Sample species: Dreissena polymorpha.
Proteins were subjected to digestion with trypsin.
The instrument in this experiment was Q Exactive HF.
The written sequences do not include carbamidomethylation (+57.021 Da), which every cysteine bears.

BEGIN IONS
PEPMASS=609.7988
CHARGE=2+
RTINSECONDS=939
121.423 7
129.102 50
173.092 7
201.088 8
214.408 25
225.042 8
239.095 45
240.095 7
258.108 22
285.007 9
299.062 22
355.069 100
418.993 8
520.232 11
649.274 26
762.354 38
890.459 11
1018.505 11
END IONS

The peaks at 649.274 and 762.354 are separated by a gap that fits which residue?
The gap equals 113.080 and corresponds to leucine or isoleucine (L/I), which has a residue mass of 113.084.

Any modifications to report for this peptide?
No, there is none to report.

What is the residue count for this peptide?
Peptide length = 12 residues.

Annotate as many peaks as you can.
173.092 [a2] | 201.088 [b2] | 240.095 [b3-H2O] | 258.108 [b3] | 520.232 [y5] | 649.274 [y6] | 762.354 [y7] | 890.459 [y8] | 1018.505 [y10]

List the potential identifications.
AEGAKLECGGAR
Reliability: near certain

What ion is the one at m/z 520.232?
The identity of the m/z 520.232 peak is y5: the last 5 residues (CGGAR), charge 1+.

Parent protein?
Aldehyde dehydrogenase (DPMN_143499, A0A9D4GH85), residues 358 to 369; number of other genes with the same peptide: 1.

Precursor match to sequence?
Calc. m/z 609.7984, error +0.6 ppm.